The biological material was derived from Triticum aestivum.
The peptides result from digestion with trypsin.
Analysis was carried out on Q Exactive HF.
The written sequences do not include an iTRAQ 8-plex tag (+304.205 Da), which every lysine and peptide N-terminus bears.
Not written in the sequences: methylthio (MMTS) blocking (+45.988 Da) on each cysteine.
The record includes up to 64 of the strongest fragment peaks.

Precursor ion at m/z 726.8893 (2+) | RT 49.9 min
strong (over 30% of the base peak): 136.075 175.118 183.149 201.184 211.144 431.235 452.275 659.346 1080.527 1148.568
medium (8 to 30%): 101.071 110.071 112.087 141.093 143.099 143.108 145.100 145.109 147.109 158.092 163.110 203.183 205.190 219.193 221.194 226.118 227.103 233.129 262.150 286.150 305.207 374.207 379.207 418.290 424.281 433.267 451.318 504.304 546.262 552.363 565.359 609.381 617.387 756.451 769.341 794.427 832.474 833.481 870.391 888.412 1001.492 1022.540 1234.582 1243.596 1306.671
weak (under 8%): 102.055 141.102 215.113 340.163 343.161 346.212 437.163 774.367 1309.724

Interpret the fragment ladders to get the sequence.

A neutral mass of 1451.764 Da follows from the precursor at m/z 726.8893 with charge 2+.

From the C-terminus, the y series, with water plus one proton (19.018) as its origin:
y1 175.118: +156.100 = R
y(n) 431.235: +256.117 = a mass that would fit Q + Q
y(n) 546.262: +115.027 = D
y(n) 659.346: +113.084 = L/I
y(n) 774.367: +115.021 = D
y(n) 888.412: +114.045 = N
y(n) 1001.492: +113.080 = L/I
Difference between MH+ and the last y ion: 451.28 = F with the terminal +304.21

For the b series, read from the N-terminus and start from a proton (1.007):
b1 452.275: +451.268 = F with the terminal +304.21
b2 565.359: +113.084 = L/I
b4 794.427: +229.068 = tentatively D + N, order unknown
b6 1022.540: +228.113 = tentatively D + L/I, or E + V, or M + P, order unknown

What the steps support is FLNDLD[256.117]R; they leave the rest open. Each L may be isoleucine.

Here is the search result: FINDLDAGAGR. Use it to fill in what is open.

Gap 256.117 -> AGAG (256.117)
Calculated mass 1451.768 Da; observed 1451.764 Da.

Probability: 99%
Marked peaks: 112.087 [imm R-NH3]; 158.092 [y1-NH3]; 175.118 [y1]; 215.113 [y2-NH3]; 286.150 [y3-NH3]; 343.161 [int IND]; 424.281 [a1]; 431.235 [y5]; 452.275 [b1]; 546.262 [y6]; 565.359 [b2]; 659.346 [y7]; 774.367 [y8]; 794.427 [b4]; 870.391 [y9-H2O]; 888.412 [y9]; 1001.492 [y10]; 1022.540 [b6]